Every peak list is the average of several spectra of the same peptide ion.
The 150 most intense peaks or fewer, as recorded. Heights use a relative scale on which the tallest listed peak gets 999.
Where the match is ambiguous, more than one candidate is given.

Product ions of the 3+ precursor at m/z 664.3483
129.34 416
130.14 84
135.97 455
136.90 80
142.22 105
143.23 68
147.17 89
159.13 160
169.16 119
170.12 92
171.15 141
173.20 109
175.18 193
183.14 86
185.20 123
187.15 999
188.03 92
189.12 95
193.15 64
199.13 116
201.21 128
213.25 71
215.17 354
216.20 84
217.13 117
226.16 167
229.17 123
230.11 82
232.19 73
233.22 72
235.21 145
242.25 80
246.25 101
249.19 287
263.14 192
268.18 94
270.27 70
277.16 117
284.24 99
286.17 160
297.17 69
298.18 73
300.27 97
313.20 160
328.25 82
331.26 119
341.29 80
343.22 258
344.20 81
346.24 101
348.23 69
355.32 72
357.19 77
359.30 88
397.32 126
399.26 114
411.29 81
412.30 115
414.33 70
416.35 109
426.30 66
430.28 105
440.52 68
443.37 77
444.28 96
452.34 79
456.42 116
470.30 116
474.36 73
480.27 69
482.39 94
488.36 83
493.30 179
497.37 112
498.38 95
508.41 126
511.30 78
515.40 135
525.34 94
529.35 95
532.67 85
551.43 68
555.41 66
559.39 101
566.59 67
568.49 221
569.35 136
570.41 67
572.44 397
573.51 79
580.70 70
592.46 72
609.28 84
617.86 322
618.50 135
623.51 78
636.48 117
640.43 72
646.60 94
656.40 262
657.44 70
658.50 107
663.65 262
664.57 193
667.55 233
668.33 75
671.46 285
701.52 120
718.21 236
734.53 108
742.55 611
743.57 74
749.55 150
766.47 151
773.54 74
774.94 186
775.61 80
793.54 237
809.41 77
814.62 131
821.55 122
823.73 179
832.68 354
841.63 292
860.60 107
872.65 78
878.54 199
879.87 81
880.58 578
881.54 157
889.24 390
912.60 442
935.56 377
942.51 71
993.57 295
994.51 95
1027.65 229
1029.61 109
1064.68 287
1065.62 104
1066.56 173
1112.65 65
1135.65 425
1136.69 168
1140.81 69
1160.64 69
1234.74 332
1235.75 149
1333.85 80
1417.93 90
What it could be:
1. DVLDNTVVAALSHSSAHVR - confident, 99%
Modifications: none | Molecular formula: C84H139N27O29 | Calculated monoisotopic mass: 1990.0232 Da | Share of listed intensity explained: 35% | Residues the ladder does not order: D1-V2, H17-V18
What each peak is: 175.18 y1, 187.15 a2, 215.17 b2, 300.27 a3, 328.25 b3, 397.32 y7++, 411.29 y3, 443.37 b4, 482.39 y4, 497.37 y9++, 529.35 a5, 551.43 y5-H2O, 568.49 y11++, 569.35 y5, 570.41 y5 isotope, 617.86 y12++, 640.43 b6-H2O, 656.40 y6, 657.44 y6 isotope, 667.55 y13++, 718.21 y14++, 774.94 y15++, 793.54 y7, 832.68 y16++, 880.58 y8, 881.54 y8 isotope, 889.24 y17++, 993.57 y9, 994.51 y9 isotope, 1064.68 y10, 1065.62 y10 isotope, 1135.65 y11, 1136.69 y11 isotope, 1234.74 y12, 1235.75 y12 isotope, 1333.85 y13

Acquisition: The material is from Zea mays. The peptide ions were fragmented by HCD. Fragment m/z values are accurate only to about 0.5.